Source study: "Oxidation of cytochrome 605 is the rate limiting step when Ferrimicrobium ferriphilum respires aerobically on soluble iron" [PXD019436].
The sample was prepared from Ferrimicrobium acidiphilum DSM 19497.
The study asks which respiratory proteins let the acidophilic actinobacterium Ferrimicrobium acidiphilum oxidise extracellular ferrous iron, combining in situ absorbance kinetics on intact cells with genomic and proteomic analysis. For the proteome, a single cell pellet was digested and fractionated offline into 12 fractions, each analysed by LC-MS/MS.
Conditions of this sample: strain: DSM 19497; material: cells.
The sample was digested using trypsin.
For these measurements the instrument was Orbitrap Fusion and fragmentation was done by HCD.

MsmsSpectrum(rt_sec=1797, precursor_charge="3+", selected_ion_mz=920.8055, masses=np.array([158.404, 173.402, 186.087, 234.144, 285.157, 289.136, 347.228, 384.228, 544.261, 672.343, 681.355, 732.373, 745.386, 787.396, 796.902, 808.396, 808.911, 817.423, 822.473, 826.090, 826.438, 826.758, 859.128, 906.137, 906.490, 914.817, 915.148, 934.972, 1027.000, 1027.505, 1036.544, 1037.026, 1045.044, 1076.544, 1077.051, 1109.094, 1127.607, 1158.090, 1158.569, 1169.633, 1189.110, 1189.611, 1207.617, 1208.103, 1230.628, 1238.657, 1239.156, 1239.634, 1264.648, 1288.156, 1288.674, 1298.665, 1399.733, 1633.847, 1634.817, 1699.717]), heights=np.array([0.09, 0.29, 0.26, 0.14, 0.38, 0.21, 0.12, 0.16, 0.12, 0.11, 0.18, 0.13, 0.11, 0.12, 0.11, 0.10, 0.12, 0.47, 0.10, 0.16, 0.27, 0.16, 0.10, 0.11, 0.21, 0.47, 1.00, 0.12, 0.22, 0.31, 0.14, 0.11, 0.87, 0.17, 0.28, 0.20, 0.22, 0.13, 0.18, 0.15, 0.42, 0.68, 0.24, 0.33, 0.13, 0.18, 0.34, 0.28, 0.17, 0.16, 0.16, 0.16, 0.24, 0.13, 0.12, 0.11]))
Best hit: GQVVC[+57.0215]KPGSITPHTEFEANVYVLSK
ID confidence: 99%
Alternative assignments: none
Precursor mass error: -0.2 ppm; Share of listed intensity explained: 75%; Bond coverage: 16 of 24; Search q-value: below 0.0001; Measured neutral mass: 2759.395 Da; Stretches of unproven order: G1-Q2, P7-G8, S9-T11, P12-H13, F16-A18, S24-K25
Identified fragments: 186.087 (b2), 234.144 (y2), 285.157 (b3), 289.136 (int C[+57.0215]K), 347.228 (y3), 384.228 (b4), 544.261 (b5), 672.343 (b6), 681.355 (b13^2+), 787.396 (b15-H2O^2+), 808.396 (y14-H2O^2+), 808.911 (y14-NH3^2+), 817.423 (y14^2+), 822.473 (y7), 826.438 (b8), 914.817 (precursor-H2O^3+), 915.148 (precursor-NH3^3+), 1027.000 (b19^2+), 1027.505 (b19^2+ M+1), 1036.544 (y19-NH3^2+), 1045.044 (y19^2+), 1076.544 (b20^2+), 1077.051 (b20^2+ M+1), 1109.094 (y20^2+), 1127.607 (b11), 1158.090 (b21^2+), 1169.633 (y10), 1189.110 (y21^2+), 1189.611 (y21^2+ M+1), 1207.617 (b22^2+), 1238.657 (y22^2+), 1239.156 (y22^2+ M+1), 1288.156 (y23^2+), 1298.665 (y11), 1399.733 (y12), 1633.847 (y14)